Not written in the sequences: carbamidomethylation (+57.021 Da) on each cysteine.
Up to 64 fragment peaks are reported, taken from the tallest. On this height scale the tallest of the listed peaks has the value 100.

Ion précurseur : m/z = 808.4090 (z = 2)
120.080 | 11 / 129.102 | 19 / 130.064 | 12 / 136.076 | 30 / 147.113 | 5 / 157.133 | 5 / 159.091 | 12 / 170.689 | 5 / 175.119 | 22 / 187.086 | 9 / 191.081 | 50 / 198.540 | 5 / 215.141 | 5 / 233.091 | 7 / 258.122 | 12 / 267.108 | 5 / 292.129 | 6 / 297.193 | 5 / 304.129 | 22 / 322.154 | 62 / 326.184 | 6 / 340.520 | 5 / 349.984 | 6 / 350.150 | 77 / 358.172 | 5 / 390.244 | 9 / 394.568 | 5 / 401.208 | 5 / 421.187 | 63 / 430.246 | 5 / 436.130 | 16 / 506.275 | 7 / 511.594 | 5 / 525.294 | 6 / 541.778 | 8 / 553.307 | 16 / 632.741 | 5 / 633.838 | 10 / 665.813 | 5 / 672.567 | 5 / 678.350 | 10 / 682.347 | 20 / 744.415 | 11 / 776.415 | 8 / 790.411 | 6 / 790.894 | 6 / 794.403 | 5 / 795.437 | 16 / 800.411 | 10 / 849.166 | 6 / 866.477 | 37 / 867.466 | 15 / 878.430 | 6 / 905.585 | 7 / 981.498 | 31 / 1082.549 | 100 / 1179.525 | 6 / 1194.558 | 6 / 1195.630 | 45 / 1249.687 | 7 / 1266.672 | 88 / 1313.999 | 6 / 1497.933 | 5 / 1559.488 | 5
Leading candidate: YWAITDALEYSKR
Certainty: confident
PTMs: none | Molecular formula: C75H110N18O22 | Bonds covered: 10 of 12 | Neutral mass: 1614.803 Da
Marked peaks: 175.119 is y1, 390.244 is y3, 553.307 is y4, 682.347 is y5, 795.437 is y6, 866.477 is y7, 981.498 is y8, 1082.549 is y9, 541.778 is y9(2+), 1195.630 is y10, 1266.672 is y11, 633.838 is y11(2+), 350.150 is b2, 421.187 is b3, 322.154 is a2, 258.122 is int. WA, 136.076 is imm Y, 159.091 is imm W

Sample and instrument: Recorded for this sample: run type: standard. These are HCD spectra. Sample: chemically synthesised peptides.